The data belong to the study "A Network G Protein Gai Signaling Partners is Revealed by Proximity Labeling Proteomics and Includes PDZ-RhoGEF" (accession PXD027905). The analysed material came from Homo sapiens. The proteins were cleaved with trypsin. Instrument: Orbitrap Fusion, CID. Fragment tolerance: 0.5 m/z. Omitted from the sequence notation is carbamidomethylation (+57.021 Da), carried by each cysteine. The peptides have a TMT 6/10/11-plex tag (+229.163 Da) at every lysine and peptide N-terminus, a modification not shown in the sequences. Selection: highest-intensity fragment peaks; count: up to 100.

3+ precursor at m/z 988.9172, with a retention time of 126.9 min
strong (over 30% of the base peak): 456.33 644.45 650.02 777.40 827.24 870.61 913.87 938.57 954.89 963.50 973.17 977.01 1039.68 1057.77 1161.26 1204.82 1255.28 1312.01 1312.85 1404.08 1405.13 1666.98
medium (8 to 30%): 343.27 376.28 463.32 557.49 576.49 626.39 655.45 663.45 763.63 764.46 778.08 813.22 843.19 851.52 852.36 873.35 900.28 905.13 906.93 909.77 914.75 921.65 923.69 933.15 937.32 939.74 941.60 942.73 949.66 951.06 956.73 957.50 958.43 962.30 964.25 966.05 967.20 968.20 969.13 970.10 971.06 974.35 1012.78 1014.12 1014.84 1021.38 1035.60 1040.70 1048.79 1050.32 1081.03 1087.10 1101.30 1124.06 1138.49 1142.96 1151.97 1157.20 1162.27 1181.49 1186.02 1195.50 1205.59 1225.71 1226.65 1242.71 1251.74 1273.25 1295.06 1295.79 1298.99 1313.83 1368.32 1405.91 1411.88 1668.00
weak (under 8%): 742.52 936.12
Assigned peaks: y1 (376.28), y2 (463.32), y3 (576.49), y4 (663.45), y5 (764.46), y6 (851.52), y7 (938.57), y8 (1039.68), y10 (1225.71), y11 (1312.85), y12 (1411.88), y15 (1666.98), y16^2+ (1012.78), y19^2+ (1161.26), y20^2+ (1204.82), y21^2+ (1255.28), y22^2+ (1312.01), b1 (343.27), b2 (456.33), b3 (557.49), b4 (644.45), b7 (941.60), b8 (1298.99), b8^2+ (650.02), b11^2+ (777.40), b12^2+ (827.24), b13^2+ (870.61), b14^2+ (913.87), b15^2+ (963.50), b16^2+ (1014.12), b17^2+ (1057.77), b18^2+ (1101.30), b19^2+ (1151.97), b20^2+ (1195.50), b21^2+ (1251.74), b4-H2O (626.39), b14-H2O^2+ (905.13), b17-H2O^2+ (1048.79), b21-H2O^2+ (1242.71), y6 isotope (852.36), y7 isotope (939.74), b7 isotope (942.73), y8 isotope (1040.70), y10 isotope (1226.65), y11 isotope (1313.83), y15 isotope (1668.00)
Candidate peptides: {"LLTSPSLKPSAVSSVTSSTSLSK": 0.99}
PTMs: only the fixed ones
Calculated monoisotopic mass: 2963.7363 Da
Precursor mass error: -2.2 ppm
Cleavages seen: 18 of 22
Protein's organism: Homo sapiens
Order taken from the database: P5-L7, P9-A11